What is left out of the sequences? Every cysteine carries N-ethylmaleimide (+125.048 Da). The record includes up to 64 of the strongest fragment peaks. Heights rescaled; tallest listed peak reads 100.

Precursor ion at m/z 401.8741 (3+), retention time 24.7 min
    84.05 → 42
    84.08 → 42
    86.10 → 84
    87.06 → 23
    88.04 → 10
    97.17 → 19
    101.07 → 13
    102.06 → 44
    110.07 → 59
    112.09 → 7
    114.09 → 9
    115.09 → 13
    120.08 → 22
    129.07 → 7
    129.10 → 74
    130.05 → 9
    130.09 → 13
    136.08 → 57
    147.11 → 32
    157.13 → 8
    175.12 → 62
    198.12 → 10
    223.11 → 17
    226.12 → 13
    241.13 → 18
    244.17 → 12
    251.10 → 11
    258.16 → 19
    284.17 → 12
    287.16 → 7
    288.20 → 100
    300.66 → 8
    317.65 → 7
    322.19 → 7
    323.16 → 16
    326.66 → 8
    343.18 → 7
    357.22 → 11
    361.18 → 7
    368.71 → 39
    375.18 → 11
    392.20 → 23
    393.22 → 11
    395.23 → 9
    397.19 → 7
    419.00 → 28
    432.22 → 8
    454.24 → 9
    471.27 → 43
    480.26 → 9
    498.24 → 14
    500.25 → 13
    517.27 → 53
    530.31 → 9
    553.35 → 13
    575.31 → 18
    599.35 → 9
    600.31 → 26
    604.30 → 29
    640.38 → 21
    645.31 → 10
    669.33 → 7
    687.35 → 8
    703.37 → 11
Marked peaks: 175.12 y1 +R; 288.20 y2 +L; 517.27 y4 +ND; 604.30 y5 +S; 258.16 b2 +TR; 357.22 b3 +V; 471.27 b4 +N; 600.31 b5 +E; 300.66 b5++; 687.35 b6 +S; 500.25 y4-NH3; 241.13 b2-NH3; 454.24 b4-NH3; 669.33 b6-H2O; 84.05 E-H2O immonium; 86.10 L/I immonium; 87.06 N immonium; 88.04 D immonium; 102.06 E immonium; 112.09 R-NH3 immonium
First choice: TRVNESNDLR
Chance of being right: 99%
Also possible: none found
Modifications: none; Elemental formula: C47H82N18O19; Mass error: +0.1 ppm; Species: Drosophila melanogaster; Measured neutral mass: 1202.600 Da

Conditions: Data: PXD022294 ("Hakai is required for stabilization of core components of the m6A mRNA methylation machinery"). The material is from Drosophila melanogaster. Experimental condition: strain: S2R+; material: cells; genotype: control knockdown (lacZ dsRNA). Proteins were subjected to digestion with trypsin. The fragmentation method was HCD, and the measurements were made on Q Exactive Plus.